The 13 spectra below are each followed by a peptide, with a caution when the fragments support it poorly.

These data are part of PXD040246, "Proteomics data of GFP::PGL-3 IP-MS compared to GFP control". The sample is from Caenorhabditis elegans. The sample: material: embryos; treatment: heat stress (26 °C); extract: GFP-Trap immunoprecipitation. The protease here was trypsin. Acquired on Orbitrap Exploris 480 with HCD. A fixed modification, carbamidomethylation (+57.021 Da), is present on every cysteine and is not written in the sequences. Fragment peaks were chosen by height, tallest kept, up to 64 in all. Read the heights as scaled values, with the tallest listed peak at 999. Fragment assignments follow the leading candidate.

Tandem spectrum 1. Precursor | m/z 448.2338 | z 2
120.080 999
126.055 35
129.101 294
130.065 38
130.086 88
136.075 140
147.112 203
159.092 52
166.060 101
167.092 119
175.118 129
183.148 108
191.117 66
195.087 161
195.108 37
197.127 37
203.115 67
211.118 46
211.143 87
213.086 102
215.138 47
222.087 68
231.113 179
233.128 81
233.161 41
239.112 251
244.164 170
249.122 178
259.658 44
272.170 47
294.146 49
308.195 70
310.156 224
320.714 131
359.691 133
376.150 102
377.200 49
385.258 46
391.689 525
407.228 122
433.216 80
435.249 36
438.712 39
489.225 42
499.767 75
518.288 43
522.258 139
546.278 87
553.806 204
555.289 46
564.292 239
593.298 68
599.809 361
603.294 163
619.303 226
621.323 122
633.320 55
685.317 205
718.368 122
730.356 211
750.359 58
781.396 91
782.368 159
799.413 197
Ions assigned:
129.10,y1-H2O
130.09,y1-NH3
136.08,Y immonium
147.11,y1
183.15,a2
211.14,b2
294.15,y2
359.69,y6-CH4SO^2
376.15,int(PYD)
391.69,y6^2
407.23,y3
489.23,b4
522.26,y4
621.32,y5-CH4SO
685.32,y5
718.37,y6-CH4SO
782.37,y6
Likeliest peptide: LPYDLM[Oxidation]K, 99%
Precursor error: +1.1 ppm; Intensity explained: 31%; Measured neutral mass: 894.453 Da

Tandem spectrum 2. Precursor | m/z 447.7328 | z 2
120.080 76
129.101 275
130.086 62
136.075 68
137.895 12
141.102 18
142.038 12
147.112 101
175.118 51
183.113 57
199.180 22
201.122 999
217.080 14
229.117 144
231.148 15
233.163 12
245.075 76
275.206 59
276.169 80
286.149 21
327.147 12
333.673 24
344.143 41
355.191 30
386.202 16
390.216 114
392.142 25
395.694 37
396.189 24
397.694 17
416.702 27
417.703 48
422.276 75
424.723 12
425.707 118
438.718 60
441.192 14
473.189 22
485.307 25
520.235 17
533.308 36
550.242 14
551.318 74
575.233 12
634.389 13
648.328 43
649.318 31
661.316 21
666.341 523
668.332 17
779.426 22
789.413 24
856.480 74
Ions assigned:
120.08,F immonium
129.10,y1-H2O
130.09,y1-NH3
147.11,y1
201.12,a2
217.08,int(DE-CO)
229.12,b2
245.08,int(DE)
275.21,y2
276.17,int(FK)
333.67,y5^2
344.14,b3
390.22,y6^2
392.14,int(DEF)
422.28,y3
473.19,b4
520.24,int(DEFK)
533.31,y4-H2O
551.32,y4
648.33,y5-H2O
649.32,y5-NH3
666.34,y5
779.43,y6
Likeliest peptide: DLDEFKK, 80%; alternatively DIDEFKK, 20%
The I/L forms fit the peaks equally well.
Measured neutral mass: 893.451 Da

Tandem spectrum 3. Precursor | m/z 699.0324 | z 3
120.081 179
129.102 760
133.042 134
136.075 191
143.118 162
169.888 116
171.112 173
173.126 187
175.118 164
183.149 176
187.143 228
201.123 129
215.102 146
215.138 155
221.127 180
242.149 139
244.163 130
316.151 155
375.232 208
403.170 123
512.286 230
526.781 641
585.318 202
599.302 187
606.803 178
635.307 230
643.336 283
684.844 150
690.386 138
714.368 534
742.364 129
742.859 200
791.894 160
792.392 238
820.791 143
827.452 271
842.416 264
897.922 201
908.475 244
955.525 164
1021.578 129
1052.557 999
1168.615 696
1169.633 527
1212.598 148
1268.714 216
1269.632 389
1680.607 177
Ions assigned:
133.04,C(cam) immonium
143.12,a2
171.11,b2
173.13,int(TV-CO)
175.12,y1
201.12,int(TV)
215.10,int(VD)
242.15,int(LQ)
316.15,int(TVD)
375.23,y3
512.29,y4
526.78,y9^2
606.80,y10^2
635.31,y11^2
643.34,y5
684.84,y12^2
714.37,y6
742.36,y13^2
742.86,y13^2 isotope
791.89,y14^2
792.39,y14^2 isotope
827.45,y7
842.42,y15^2
897.92,y16-NH3^2
955.53,y8
1052.56,y9
1212.60,y10
1269.63,y11
Likeliest peptide: LGLQTVDVGCPQLAMHSIR, 99%
Precursor error: +1.9 ppm; Intensity explained: 59%; Measured neutral mass: 2094.075 Da

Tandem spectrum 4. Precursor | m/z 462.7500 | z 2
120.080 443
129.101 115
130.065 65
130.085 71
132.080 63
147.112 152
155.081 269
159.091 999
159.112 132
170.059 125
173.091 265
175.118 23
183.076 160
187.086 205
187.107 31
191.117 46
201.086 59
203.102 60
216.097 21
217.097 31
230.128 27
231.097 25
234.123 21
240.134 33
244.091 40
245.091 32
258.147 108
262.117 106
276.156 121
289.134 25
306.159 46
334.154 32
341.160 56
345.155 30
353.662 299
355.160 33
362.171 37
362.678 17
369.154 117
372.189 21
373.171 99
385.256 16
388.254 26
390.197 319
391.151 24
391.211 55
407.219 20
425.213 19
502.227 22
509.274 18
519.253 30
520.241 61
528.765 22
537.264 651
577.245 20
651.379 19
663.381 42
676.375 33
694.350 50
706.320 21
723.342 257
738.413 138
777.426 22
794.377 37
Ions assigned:
120.08,F immonium
129.10,y1-H2O
130.09,y1-NH3
147.11,y1
234.12,a2
245.09,b2-NH3
258.15,y2-NH3
262.12,b2
388.25,y3
663.38,y5
777.43,y6
Likeliest peptide: FNFQLQK, 90%
Precursor error: -1.1 ppm; Intensity explained: 17%; Measured neutral mass: 923.485 Da

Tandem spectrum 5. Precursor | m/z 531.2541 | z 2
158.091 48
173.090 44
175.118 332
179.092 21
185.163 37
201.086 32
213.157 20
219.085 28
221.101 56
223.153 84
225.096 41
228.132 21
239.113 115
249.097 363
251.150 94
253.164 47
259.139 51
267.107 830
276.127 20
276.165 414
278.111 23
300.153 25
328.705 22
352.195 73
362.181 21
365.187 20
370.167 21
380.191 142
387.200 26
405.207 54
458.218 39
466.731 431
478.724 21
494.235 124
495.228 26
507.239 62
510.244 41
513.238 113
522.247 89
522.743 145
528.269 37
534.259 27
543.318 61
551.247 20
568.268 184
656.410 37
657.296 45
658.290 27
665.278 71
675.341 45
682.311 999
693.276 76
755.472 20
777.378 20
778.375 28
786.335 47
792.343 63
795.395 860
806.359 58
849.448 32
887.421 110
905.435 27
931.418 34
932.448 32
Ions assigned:
158.09,y1-NH3
175.12,y1
223.15,int(HL-CO)
228.13,int(LN)
239.11,a2
249.10,b2-H2O
251.15,int(HL)
259.14,y2-NH3
267.11,b2
276.13,y4-NH3^2
276.17,y2
278.11,int(NY)
352.20,a3
362.18,b3-H2O
380.19,b3
387.20,y3-H2O
405.21,y3
458.22,y7-NH3^2
466.73,y7^2
494.24,b4
522.25,parent-H2O^2
522.74,parent-NH3^2
551.25,y4-NH3
568.27,y4
657.30,b5
665.28,y5-NH3
682.31,y5
777.38,y6-H2O
778.38,y6-NH3
786.34,b6
795.40,y6
932.45,y7
Likeliest peptide: [Acetyl]-SHLNYETR, 99%
Precursor error: -0.1 ppm; Intensity explained: 81%; Measured neutral mass: 1060.494 Da

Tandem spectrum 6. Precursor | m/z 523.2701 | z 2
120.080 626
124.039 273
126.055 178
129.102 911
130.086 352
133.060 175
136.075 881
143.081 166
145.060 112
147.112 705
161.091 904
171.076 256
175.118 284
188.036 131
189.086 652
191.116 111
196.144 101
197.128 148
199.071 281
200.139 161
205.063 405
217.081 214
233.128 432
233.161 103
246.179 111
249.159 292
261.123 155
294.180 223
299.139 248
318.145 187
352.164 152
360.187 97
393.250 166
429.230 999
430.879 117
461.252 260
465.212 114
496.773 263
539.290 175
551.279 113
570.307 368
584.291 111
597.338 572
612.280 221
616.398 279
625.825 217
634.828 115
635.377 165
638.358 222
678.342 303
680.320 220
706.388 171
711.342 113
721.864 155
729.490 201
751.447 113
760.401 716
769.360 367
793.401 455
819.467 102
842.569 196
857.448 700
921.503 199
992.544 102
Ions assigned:
120.08,F immonium
129.10,y1-H2O
130.09,y1-NH3
136.08,Y immonium
147.11,y1
161.09,a2
171.08,b2-H2O
189.09,b2
233.13,int(PY-CO)
246.18,y2
261.12,int(PY)
318.15,int(PYG)
352.16,int(GFF)
393.25,y3
429.23,y7^2
465.21,int(PYGF)
597.34,y5
612.28,int(PYGFF)
711.34,int(PYGFFV)
760.40,y6
857.45,y7
Likeliest peptide: TSPYGFFVK, 99%
Precursor error: -2.3 ppm; Intensity explained: 53%; Measured neutral mass: 1044.526 Da

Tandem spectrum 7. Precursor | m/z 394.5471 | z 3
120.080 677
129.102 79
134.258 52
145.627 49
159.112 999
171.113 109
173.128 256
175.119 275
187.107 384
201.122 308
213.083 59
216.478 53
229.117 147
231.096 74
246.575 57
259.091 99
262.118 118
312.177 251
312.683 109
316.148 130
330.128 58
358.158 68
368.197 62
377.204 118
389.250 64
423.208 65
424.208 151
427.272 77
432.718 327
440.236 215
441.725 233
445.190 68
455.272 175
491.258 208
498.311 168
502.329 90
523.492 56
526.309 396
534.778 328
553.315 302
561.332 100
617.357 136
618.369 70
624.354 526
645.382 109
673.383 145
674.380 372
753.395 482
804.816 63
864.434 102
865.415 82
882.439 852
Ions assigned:
159.11,int(SV-CO)
173.13,a2
175.12,y1
187.11,int(SV)
201.12,b2
229.12,int(VE)
231.10,int(EE-CO)
259.09,int(EE)
312.18,y2
312.68,y5^2
316.15,int(SVE)
330.13,int(EEA)
358.16,int(VEE)
368.20,y6-H2O^2
377.20,y6^2
423.21,y3-NH3
432.72,y7-H2O^2
440.24,y3
441.73,y7^2
445.19,int(SVEE)
491.26,y8^2
534.78,y9^2
553.32,y4
624.35,y5
753.40,y6
864.43,y7-H2O
865.42,y7-NH3
882.44,y7
Likeliest peptide: ISVEEALQHR, 99%
Precursor error: -0.5 ppm; Intensity explained: 68%; Measured neutral mass: 1180.619 Da

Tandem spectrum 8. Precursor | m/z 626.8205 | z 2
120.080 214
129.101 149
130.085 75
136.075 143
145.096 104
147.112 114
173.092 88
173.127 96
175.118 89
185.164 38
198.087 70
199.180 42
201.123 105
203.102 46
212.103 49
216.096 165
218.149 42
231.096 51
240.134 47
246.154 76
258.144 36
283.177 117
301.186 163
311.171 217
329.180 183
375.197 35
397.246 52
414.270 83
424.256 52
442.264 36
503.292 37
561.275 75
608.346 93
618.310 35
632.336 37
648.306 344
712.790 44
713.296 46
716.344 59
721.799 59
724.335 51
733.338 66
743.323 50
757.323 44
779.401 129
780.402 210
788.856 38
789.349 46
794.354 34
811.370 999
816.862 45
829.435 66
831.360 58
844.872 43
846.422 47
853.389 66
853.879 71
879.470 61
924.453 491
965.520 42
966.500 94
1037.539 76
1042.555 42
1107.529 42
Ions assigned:
136.08,Y immonium
173.13,int(SL-CO)
175.12,y1
198.09,b3-H2O
201.12,int(SL)
216.10,b3
240.13,int(GSL-H2O)
246.15,y2
258.14,int(GSL)
301.19,a4
311.17,b4-H2O
329.18,b4
375.20,y3
414.27,a5
424.26,b5-H2O
442.26,b5
561.28,y4
648.31,y5
811.37,y6
924.45,y7
1037.54,y8
Likeliest peptide: AGSLIYSWEAR, 99%
Precursor error: +1.3 ppm; Intensity explained: 55%; Measured neutral mass: 1251.626 Da

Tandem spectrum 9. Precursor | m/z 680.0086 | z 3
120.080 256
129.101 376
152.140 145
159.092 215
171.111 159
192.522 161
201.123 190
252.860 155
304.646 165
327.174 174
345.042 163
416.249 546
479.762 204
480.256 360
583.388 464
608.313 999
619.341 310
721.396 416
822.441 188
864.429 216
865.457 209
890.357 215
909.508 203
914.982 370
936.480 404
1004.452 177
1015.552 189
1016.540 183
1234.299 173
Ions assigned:
120.08,F immonium
201.12,a2
480.26,y4
608.31,y5
721.40,y6
822.44,y7
890.36,b8
936.48,y8
Likeliest peptide: IDDDTKSDLVNTLQGTFR, 90%
Precursor error: +1.2 ppm; Intensity explained: 38%; Measured neutral mass: 2037.004 Da

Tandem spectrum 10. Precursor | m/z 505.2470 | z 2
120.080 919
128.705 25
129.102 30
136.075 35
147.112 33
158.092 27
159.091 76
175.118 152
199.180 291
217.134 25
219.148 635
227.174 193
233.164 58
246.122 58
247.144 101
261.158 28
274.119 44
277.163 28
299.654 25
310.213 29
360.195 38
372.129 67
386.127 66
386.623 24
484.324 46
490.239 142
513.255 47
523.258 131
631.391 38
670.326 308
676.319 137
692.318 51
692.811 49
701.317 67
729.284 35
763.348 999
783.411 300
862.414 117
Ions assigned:
120.08,F immonium
158.09,y1-NH3
159.09,W immonium
175.12,y1
219.15,a2
246.12,int(SW-CO)
247.14,b2
274.12,int(SW)
490.24,y3
676.32,y4
763.35,y5
862.41,y6
Likeliest peptide: FVSWWER, 98%
Precursor error: -2.3 ppm; Intensity explained: 62%; Measured neutral mass: 1008.479 Da

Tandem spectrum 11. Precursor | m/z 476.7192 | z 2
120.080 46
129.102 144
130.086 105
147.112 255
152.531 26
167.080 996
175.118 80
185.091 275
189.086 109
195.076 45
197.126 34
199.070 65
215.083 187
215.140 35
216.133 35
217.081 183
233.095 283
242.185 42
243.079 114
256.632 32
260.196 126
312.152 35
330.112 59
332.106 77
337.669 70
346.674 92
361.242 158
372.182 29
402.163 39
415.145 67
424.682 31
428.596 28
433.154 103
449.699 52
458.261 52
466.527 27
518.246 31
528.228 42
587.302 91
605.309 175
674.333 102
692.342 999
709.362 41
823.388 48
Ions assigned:
129.10,y1-H2O
130.09,y1-NH3
147.11,y1
189.09,int(SE-CO)
197.13,int(TL-H2O)
199.07,int(SE-H2O)
215.14,int(TL)
217.08,int(SE)
233.10,a2
242.19,y2-H2O
243.08,b2-H2O
260.20,y2
330.11,b3-H2O
332.11,int(SED)
337.67,y6-H2O^2
346.67,y6^2
361.24,y3
433.15,int(SEDT)
458.26,y4-H2O
587.30,y5-H2O
605.31,y5
674.33,y6-H2O
692.34,y6
823.39,y7
Likeliest peptide: EMSEDTLK, 99%
Precursor error: +2.0 ppm; Intensity explained: 62%; Measured neutral mass: 951.424 Da

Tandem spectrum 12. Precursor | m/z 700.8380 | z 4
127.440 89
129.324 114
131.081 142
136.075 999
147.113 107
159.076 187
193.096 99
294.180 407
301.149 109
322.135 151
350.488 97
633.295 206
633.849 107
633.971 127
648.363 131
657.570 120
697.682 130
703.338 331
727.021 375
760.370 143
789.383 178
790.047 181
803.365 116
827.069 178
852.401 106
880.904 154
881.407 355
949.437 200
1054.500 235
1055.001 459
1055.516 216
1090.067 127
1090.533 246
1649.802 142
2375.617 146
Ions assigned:
131.08,a2
136.08,Y immonium
147.11,y1
159.08,b2
294.18,y2
301.15,int(NSV)
322.14,b3
633.30,y17^3
703.34,y19^3
727.02,y20^3
827.07,y23^3
852.40,y15^2
880.90,y16^2
881.41,y24^3
949.44,y17^2
1054.50,y19^2
1055.00,y19^2 isotope
Likeliest peptide: TGYNSVAPLHGGIDQHDRDSSIADFK, 90%
Precursor error: +0.6 ppm; Intensity explained: 65%; Measured neutral mass: 2799.323 Da

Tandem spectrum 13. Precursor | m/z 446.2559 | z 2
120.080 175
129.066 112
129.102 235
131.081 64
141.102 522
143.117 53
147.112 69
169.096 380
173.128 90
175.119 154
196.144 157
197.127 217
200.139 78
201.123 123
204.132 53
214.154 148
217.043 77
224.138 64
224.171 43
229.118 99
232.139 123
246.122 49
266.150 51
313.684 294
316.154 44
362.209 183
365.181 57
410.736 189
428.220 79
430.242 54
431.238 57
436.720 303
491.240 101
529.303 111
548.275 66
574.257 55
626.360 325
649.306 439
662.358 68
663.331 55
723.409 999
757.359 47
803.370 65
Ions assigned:
141.10,a2
169.10,b2
175.12,y1
266.15,b3
313.68,y6^2
362.21,y7^2
410.74,y8^2
529.30,y5
626.36,y6
723.41,y7
Likeliest peptide: APPPPSVAR, 98%
Precursor error: -0.2 ppm; Intensity explained: 48%; Measured neutral mass: 890.497 Da